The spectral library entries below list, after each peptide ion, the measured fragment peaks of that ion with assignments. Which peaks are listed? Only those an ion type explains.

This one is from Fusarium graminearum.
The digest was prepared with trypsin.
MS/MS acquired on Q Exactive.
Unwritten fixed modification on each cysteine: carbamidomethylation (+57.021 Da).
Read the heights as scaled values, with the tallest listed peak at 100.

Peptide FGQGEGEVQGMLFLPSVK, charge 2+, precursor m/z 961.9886
<peaks>
peak_mz 147.1133 h 6 annotation y1
peak_mz 167.0820 h 6 annotation internal PS-H2O
peak_mz 185.0925 h 7 annotation internal PS
peak_mz 186.0879 h 8 annotation internal GQ
peak_mz 187.0715 h 7 annotation internal GE
peak_mz 205.0976 h 5 annotation b2
peak_mz 243.1104 h 4 annotation internal GQG
peak_mz 246.1813 h 5 annotation y2
peak_mz 266.1506 h 7 annotation internal PSV-H2O
peak_mz 284.1595 h 7 annotation internal PSV
peak_mz 333.1573 h 8 annotation b3
peak_mz 333.2136 h 5 annotation y3
peak_mz 372.1509 h 6 annotation internal GQGE
peak_mz 412.2569 h 6 annotation y4-H2O
peak_mz 430.2673 h 100 annotation y4
peak_mz 449.2232 h 5 annotation internal GMLF
peak_mz 501.2040 h 6 annotation b5-H2O
peak_mz 519.2225 h 5 annotation b5
peak_mz 525.3344 h 5 annotation y5-H2O
peak_mz 543.3519 h 18 annotation y5
peak_mz 558.2290 h 5 annotation b6-H2O
peak_mz 687.2758 h 6 annotation b7-H2O
peak_mz 688.2617 h 5 annotation b7-NH3
peak_mz 690.4230 h 13 annotation y6
peak_mz 803.5020 h 9 annotation y7
peak_mz 804.3616 h 5 annotation b8
peak_mz 934.5428 h 4 annotation y8
peak_mz 991.5743 h 29 annotation y9
peak_mz 1102.6017 h 13 annotation y10-NH3
peak_mz 1119.6287 h 20 annotation y10
peak_mz 1218.6957 h 12 annotation y11
peak_mz 1404.7494 h 17 annotation y13
peak_mz 1590.8240 h 6 annotation y15
</peaks>
Posterior probability: 99%

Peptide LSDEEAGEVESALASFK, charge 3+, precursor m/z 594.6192
<peaks>
peak_mz 129.1028 h 20 annotation y1-H2O
peak_mz 130.0867 h 13 annotation y1-NH3
peak_mz 131.0818 h 18 annotation internal SA-CO
peak_mz 147.1130 h 24 annotation y1
peak_mz 159.0772 h 20 annotation internal SA
peak_mz 183.1134 h 9 annotation b2-H2O
peak_mz 185.1296 h 11 annotation internal AL
peak_mz 187.0718 h 24 annotation internal GE
peak_mz 201.1239 h 23 annotation b2
peak_mz 229.1182 h 15 annotation internal EV
peak_mz 245.0780 h 13 annotation internal DE
peak_mz 254.1504 h 10 annotation internal SAL-H2O
peak_mz 258.1089 h 11 annotation internal EAG
peak_mz 259.0926 h 10 annotation internal EE
peak_mz 272.1612 h 27 annotation internal SAL
peak_mz 294.1821 h 27 annotation y2
peak_mz 374.1201 h 15 annotation internal DEE
peak_mz 381.2146 h 50 annotation y3
peak_mz 434.2419 h 9 annotation y4-H2O
peak_mz 452.2513 h 58 annotation y4
peak_mz 461.1516 h 14 annotation internal SDEE
peak_mz 565.3369 h 46 annotation y5
peak_mz 574.2388 h 11 annotation b5
peak_mz 636.3718 h 31 annotation y6
peak_mz 645.2761 h 11 annotation b6
peak_mz 684.2856 h 10 annotation b7-H2O
peak_mz 702.2944 h 14 annotation b7
peak_mz 723.4057 h 100 annotation y7
peak_mz 813.3214 h 17 annotation b8-H2O
peak_mz 831.3354 h 36 annotation b8
peak_mz 834.4413 h 24 annotation y8-H2O
peak_mz 852.4478 h 75 annotation y8
peak_mz 930.4090 h 9 annotation b9
peak_mz 951.5180 h 21 annotation y9
</peaks>
Posterior probability: 99%

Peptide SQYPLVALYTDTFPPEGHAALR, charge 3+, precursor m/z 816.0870
<peaks>
peak_mz 175.1195 h 6 annotation y1
peak_mz 183.1503 h 14 annotation internal PL-CO
peak_mz 199.0719 h 7 annotation b2-NH3
peak_mz 211.1449 h 19 annotation internal PL
peak_mz 213.1606 h 3 annotation internal LV
peak_mz 216.0986 h 69 annotation b2
peak_mz 261.1236 h 3 annotation internal YP
peak_mz 284.1979 h 4 annotation internal LVA
peak_mz 310.2108 h 14 annotation internal PLV
peak_mz 362.1349 h 3 annotation b3-NH3
peak_mz 374.2084 h 4 annotation internal YPL
peak_mz 379.1628 h 10 annotation b3
peak_mz 381.2505 h 19 annotation internal PLVA
peak_mz 425.7315 h 10 annotation y8^2
peak_mz 430.2764 h 4 annotation y4
peak_mz 474.2588 h 41 annotation y9^2
peak_mz 494.3337 h 8 annotation internal PLVAL
peak_mz 624.3640 h 15 annotation y6
peak_mz 657.3979 h 10 annotation internal PLVALY
peak_mz 850.4530 h 27 annotation y8
peak_mz 879.9464 h 4 annotation y16^2
peak_mz 947.5085 h 100 annotation y9
peak_mz 1094.5763 h 18 annotation y10
peak_mz 1195.6161 h 15 annotation y11
peak_mz 1310.6428 h 12 annotation y12
peak_mz 1411.7056 h 18 annotation y13
peak_mz 1574.7686 h 19 annotation y14
peak_mz 1687.8546 h 9 annotation y15
peak_mz 1758.8756 h 6 annotation y16
</peaks>
Posterior probability: 99%

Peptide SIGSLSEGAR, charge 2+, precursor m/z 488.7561
<peaks>
peak_mz 86.0973 h 28 annotation Imm-L/I
peak_mz 102.0555 h 1 annotation Imm-E
peak_mz 145.0610 h 1 annotation internal GS
peak_mz 158.0931 h 2 annotation y1-NH3
peak_mz 173.1290 h 100 annotation a2
peak_mz 175.1194 h 7 annotation y1
peak_mz 201.1240 h 16 annotation b2
peak_mz 240.1336 h 3 annotation b3-H2O
peak_mz 258.1452 h 4 annotation b3
peak_mz 286.1504 h 2 annotation y3-NH3
peak_mz 303.1776 h 6 annotation y3
peak_mz 327.1687 h 2 annotation b4-H2O
peak_mz 345.1784 h 1 annotation b4
peak_mz 432.2218 h 3 annotation y4
peak_mz 502.2302 h 1 annotation y5-NH3
peak_mz 519.2538 h 13 annotation y5
peak_mz 632.3377 h 6 annotation y6
peak_mz 719.3710 h 5 annotation y7
peak_mz 758.3804 h 5 annotation y8-H2O
peak_mz 776.3917 h 57 annotation y8
</peaks>
Posterior probability: 99%